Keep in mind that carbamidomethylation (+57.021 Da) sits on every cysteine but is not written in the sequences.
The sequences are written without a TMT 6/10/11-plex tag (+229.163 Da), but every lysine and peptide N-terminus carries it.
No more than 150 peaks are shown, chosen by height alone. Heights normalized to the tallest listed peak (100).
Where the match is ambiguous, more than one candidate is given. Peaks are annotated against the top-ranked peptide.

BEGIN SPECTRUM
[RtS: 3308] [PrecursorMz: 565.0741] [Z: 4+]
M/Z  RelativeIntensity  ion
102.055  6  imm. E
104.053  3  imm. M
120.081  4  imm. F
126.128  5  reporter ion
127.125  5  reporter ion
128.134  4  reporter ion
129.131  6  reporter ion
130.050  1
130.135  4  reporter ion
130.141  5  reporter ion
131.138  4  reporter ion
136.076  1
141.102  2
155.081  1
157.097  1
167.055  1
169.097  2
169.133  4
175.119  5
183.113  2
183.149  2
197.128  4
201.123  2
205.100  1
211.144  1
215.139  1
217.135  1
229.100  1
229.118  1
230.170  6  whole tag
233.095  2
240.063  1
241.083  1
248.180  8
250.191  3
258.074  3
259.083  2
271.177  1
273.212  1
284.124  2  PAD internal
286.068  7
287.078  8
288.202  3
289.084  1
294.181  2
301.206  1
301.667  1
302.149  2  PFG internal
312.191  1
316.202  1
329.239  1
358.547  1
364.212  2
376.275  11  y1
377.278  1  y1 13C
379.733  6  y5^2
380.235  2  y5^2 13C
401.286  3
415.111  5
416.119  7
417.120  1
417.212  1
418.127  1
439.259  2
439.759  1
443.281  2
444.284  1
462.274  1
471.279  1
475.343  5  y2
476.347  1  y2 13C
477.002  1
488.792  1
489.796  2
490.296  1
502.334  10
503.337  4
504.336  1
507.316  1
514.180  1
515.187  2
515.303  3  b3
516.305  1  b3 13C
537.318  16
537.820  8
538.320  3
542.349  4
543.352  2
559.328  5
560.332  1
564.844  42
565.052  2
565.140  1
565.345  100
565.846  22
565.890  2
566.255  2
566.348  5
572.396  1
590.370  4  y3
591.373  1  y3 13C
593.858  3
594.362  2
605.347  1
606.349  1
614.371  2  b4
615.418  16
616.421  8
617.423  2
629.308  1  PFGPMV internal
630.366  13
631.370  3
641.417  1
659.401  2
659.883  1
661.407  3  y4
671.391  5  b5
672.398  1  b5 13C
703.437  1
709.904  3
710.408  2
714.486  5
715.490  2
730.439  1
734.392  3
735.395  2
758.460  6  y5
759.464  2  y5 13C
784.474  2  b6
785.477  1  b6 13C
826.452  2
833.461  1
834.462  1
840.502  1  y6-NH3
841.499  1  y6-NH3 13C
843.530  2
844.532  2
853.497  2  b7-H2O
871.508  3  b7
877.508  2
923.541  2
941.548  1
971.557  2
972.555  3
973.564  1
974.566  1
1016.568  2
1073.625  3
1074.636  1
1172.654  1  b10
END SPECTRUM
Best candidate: EGVVGLSPFGPMVPADVK, firm, 99%
Modifications: only the fixed ones
Formula: C98[13C]8H171N21[15N]2O28S
Monoisotopic mass: 2256.2594 Da
Precursor mass error: +3.5 ppm
Bond coverage: 11 of 17
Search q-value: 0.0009
From protein: BMP family ABC transporter substrate-binding protein (DQK91_01575, A0A6P1ZQ49)
Location: 282-299
Measured neutral mass: 2256.267 Da
Stretches of unproven order: E1-V3, P8-G10, P11-V13

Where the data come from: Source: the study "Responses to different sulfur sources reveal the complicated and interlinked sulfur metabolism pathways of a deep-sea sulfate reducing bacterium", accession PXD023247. Source organism: Oceanidesulfovibrio marinus. Conditions of this sample: run type: fraction series; strain: CS1; material: cells. The peptides result from digestion with trypsin. Data were collected with HCD fragmentation on Q Exactive Plus.